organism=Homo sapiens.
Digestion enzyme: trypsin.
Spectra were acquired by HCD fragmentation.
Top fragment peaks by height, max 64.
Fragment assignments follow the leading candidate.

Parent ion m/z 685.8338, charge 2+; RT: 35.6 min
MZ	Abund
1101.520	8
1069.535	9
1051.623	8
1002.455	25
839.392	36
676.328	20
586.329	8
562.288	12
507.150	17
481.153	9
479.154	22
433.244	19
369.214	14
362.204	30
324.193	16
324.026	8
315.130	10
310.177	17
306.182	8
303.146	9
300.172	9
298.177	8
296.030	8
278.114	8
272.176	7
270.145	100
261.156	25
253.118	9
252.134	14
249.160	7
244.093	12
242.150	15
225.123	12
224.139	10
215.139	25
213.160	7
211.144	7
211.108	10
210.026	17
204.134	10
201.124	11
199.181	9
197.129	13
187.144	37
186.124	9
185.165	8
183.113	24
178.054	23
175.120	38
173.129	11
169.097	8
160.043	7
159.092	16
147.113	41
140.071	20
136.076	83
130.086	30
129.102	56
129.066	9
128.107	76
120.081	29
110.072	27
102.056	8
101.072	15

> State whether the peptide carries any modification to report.
Yes, the peptide is modified: acetylation on the N-terminus.

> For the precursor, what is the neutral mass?
1369.653 Da, i.e. (m/z − 1.00728) × 2.

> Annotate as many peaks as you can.
102.06: imm(E)
128.11: a1+
129.10: y1-H2O+
130.09: y1-NH3+
136.08: imm(Y)
147.11: y1+
186.12: y2-H2O+
204.13: y2+
242.15: a2+
244.09: NE internal
252.13: b2-H2O+
253.12: b2-NH3+
261.16: y3+
270.15: b2+
278.11: YN internal
315.13: NEA internal
362.20: y4+
369.21: b3+
433.24: y5+
562.29: y6+
676.33: y7+
839.39: y8+
1002.46: y9+
1101.52: y10+

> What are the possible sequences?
{"[+42.0106]-INVYYNEATGGK": "99%"}

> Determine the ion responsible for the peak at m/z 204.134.
m/z 204.134, ion y2+, the last 2 residues (GK), charge 1+.

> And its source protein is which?
Tubulin beta-4B chain (TUBB4B, P68371), residues 47 to 58.